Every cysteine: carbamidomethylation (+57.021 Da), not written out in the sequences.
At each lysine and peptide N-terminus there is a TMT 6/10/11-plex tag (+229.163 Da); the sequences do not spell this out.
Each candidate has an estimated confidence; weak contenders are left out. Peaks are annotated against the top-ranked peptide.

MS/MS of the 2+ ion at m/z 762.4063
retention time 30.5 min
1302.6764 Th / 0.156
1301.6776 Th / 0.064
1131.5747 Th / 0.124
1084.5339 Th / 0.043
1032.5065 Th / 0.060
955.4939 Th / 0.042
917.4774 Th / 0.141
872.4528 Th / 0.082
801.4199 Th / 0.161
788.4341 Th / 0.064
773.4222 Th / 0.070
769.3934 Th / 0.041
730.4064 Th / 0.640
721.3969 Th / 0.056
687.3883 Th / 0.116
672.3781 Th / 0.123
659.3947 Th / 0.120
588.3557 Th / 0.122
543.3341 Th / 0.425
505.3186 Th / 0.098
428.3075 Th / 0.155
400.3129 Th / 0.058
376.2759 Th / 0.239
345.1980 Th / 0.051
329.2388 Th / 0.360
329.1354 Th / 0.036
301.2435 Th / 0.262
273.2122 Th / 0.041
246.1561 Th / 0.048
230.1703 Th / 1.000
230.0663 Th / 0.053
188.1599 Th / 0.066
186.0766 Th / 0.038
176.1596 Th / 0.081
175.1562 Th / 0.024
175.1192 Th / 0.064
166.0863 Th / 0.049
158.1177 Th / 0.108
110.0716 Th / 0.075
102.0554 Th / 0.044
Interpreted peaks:
- y1, 376.2759
- y2, 505.3186
- b1, 329.2388
- b2, 428.3075
- b3, 543.3341
- b4, 672.3781
- b5, 801.4199
- b6, 872.4528
- y3-CH4SO, 588.3557
- y4-CH4SO, 659.3947
- y5-CH4SO, 788.4341
- y6-CH4SO, 917.4774
- y7-CH4SO, 1032.5065
- y8-CH4SO, 1131.5747
- b7-CH4SO, 955.4939
- b8-CH4SO, 1084.5339
- a1, 301.2435
- a2, 400.3129
- a5, 773.4222
- prec-CH4SO++, 730.4064
- immonium E, 102.0554
- intact tag, 230.1703
Assignment: VVDEEAM[Oxidation]EK, 99%
Chemical formula: C59[13C]8H112N12[15N]2O23S
Theoretical neutral mass: 1522.7955 Da
Matched intensity: 79%
Bond coverage: 8 of 8
Neutral mass: 1522.798 Da
Residues whose order the peaks leave open: none

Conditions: Sample source (organism): Mus musculus. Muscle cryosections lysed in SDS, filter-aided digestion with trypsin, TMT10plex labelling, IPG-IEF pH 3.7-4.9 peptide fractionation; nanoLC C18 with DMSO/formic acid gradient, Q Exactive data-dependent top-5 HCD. Experimental condition: strain: C57BL/6 background; material: tibialis anterior muscle; health: mixed: healthy and Duchenne muscular dystrophy models; time: 16 weeks of age; multiplexed genotypes: wild type, mdx, mdx52 (3 mice each); fraction: IEF fraction 21. enzyme=trypsin. The instrument in this experiment was Q Exactive; ions were fragmented by HCD.